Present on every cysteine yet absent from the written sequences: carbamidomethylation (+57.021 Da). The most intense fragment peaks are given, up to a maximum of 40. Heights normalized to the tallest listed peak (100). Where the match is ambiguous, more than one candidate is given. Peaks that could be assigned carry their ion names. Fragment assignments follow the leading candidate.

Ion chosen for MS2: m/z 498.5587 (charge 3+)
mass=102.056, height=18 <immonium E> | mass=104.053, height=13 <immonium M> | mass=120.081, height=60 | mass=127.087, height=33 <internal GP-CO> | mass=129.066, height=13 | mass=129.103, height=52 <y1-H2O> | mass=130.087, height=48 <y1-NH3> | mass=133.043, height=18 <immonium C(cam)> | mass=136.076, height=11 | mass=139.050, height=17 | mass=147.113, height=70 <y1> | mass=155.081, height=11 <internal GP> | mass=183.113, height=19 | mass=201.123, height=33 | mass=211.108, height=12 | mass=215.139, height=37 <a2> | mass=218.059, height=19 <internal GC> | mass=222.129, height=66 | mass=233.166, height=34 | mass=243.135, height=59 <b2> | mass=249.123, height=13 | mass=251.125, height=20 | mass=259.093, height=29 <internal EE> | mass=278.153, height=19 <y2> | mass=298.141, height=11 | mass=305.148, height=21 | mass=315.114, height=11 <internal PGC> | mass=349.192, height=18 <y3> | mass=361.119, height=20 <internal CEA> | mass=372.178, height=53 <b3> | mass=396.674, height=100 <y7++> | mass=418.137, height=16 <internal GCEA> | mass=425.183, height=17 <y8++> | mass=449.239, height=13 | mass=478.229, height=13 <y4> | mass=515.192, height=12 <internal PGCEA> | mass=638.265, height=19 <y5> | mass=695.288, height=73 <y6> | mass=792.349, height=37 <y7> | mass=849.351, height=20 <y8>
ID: IEEVSSGPGCEAMK, almost certain, 99%
Modifications: only the fixed ones | Calculated mass: 1492.6538 Da | Share of listed intensity explained: 71% | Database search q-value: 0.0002 | Source protein: Fibrinogen alpha chain (LOC106578169, A0A1S3N9Y0) | Location: 385-398 | Taxon: Salmo salar | Stretches of unproven order: I1-E2, V4-S6

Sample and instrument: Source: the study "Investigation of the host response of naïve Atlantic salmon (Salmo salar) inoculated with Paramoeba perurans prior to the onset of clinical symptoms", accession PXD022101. Source species: Salmo salar. Experimental condition: material: blood serum. Proteolysis was carried out with trypsin. Data were collected with HCD fragmentation on Q Exactive.